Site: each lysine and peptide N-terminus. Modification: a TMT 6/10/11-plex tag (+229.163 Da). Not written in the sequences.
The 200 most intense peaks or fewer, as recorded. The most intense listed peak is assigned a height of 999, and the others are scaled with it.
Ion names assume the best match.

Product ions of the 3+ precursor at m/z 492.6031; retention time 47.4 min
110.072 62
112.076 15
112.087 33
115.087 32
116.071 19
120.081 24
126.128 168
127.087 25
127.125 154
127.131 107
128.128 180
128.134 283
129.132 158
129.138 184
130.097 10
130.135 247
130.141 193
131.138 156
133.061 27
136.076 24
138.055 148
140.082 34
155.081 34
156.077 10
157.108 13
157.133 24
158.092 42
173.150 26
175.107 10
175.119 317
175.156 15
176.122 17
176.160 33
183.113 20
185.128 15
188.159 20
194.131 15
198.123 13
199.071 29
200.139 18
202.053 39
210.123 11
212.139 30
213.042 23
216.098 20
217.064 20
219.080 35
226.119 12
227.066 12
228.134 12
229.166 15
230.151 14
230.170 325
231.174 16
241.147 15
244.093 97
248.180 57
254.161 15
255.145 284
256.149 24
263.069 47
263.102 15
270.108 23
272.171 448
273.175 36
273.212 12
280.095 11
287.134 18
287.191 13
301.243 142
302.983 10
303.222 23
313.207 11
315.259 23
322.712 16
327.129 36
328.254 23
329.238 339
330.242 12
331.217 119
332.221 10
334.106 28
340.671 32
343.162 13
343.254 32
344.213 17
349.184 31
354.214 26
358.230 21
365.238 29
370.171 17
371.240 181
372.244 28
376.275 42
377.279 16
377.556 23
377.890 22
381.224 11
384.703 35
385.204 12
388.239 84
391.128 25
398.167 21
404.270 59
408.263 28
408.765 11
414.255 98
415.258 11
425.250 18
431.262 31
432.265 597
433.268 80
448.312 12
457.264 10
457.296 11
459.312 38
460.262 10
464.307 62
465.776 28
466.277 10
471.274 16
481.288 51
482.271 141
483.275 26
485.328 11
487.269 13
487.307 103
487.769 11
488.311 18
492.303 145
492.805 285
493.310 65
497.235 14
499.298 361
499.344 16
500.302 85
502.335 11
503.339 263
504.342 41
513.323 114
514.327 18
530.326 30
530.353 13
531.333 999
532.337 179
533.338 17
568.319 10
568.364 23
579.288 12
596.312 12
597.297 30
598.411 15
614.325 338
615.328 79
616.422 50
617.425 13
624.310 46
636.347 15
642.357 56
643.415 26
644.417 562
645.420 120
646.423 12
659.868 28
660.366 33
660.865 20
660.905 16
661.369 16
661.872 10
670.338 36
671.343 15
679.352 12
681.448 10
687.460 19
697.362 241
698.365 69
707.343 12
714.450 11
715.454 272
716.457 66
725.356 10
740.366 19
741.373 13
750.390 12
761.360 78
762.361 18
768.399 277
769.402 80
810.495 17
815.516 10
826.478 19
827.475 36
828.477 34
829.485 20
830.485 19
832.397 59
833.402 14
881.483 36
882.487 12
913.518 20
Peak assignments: 112.087 immonium R-NH3, 126.128 tag reporter, 127.125 tag reporter, 127.131 tag reporter, 128.128 tag reporter, 128.134 tag reporter, 129.132 tag reporter, 129.138 tag reporter, 130.135 tag reporter, 130.141 tag reporter, 131.138 tag reporter, 157.108 y1-H2O, 157.133 LA-CO internal, 158.092 y1-NH3, 175.119 y1, 176.122 y1 13C, 185.128 LA internal, 200.139 QV-CO internal, 216.098 DQ-CO internal, 219.080 AM[Oxidation] internal, 228.134 QV internal, 230.170 tag ion, 231.174 tag ion 13C, 244.093 DQ internal, 254.161 y2-H2O, 255.145 y2-NH3, 256.149 y2-NH3 13C, 263.069 M[Oxidation]D internal, 272.171 y2, 273.175 y2 13C, 303.222 a1, 331.217 b1, 332.221 b1 13C, 334.106 AM[Oxidation]D internal, 343.162 DQV internal, 354.214 y3-NH3, 371.240 y3, 372.244 y3 13C, 391.128 M[Oxidation]DQ internal, 404.270 a2, 414.255 b2-H2O, 415.258 b2-H2O 13C, 432.265 b2, 433.268 b2 13C, 471.274 precursor-CH4SO^3, 481.288 y4-H2O, 482.271 y4-NH3, 483.275 y4-NH3 13C, 499.298 y4, 500.302 y4 13C, 503.339 a3, 504.342 a3 13C, 513.323 b3-H2O, 514.327 b3-H2O 13C, 531.333 b3, 532.337 b3 13C, 533.338 b3 13C2, 596.312 y5-H2O, 597.297 y5-NH3, 614.325 y5, 615.328 y5 13C, 616.422 a4, 617.425 a4 13C, 644.417 b4, 645.420 b4 13C, 646.423 b4 13C2, 687.460 a5, 697.362 y6-CH4SO, 698.365 y6-CH4SO 13C, 715.454 b5, 716.457 b5 13C, 761.360 y6, 762.361 y6 13C, 768.399 y7-CH4SO, 769.402 y7-CH4SO 13C, 832.397 y7, 833.402 y7 13C, 881.483 y8-CH4SO, 882.487 y8-CH4SO 13C, 913.518 b7-CH4SO
Proposed peptide: TTVLAM[Oxidation]DQVPR
Certainty: confident, 99%
Elemental formula: C60[13C]4H111N16[15N]O20S | Precursor mass error: -9.6 ppm | Explained intensity: 73% | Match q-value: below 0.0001 | Protein match: NAD(P) transhydrogenase, mitochondrial (NNT, A0A3Q2HMT7) | Location: 174-184 | Species: Equus caballus | Observed mass: 1474.787 Da

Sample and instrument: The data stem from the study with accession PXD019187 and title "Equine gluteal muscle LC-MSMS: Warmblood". The sample derives from Equus caballus. Sample conditions: strain: Warmblood; material: gluteus medius muscle; mixed groups: myofibrillar myopathy and control horses in one TMT10 set; extract: RIPA buffer protein extract, tryptic peptides. The digest was prepared with trypsin. Data were collected on Q Exactive HF.